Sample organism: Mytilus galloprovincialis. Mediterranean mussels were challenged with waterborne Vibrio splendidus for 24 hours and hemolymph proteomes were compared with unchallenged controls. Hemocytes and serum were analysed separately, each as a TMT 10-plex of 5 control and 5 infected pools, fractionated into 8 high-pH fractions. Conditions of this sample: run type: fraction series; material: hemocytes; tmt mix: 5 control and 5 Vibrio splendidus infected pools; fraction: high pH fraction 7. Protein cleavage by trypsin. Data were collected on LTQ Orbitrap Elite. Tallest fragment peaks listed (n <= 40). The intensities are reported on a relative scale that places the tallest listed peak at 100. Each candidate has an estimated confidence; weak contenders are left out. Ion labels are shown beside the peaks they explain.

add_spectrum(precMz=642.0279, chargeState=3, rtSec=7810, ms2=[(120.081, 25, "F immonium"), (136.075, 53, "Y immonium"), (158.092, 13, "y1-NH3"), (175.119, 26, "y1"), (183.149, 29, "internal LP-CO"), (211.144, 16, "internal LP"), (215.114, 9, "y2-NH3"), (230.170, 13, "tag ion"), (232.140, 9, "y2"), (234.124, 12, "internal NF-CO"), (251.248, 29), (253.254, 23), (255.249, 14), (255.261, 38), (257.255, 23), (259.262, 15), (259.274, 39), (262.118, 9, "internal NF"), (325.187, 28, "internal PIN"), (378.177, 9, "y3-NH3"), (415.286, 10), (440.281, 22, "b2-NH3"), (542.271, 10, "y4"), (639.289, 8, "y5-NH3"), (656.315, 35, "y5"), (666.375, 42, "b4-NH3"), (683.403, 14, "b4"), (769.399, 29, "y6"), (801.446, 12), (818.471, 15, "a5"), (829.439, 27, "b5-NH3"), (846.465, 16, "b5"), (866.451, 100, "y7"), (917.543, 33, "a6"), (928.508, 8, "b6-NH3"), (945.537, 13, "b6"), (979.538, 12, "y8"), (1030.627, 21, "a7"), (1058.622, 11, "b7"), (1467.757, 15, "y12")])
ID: (tmt)-ARPEYVLPINFYGR - 99%
Chemical formula: C88[13C]4H139N22[15N]O22; Theoretical neutral mass: 1923.0570 Da; Bonds covered: 10 of 13; Measured neutral mass: 1923.062 Da; Order taken from the database: A1-R2, P3-E4, F11-Y12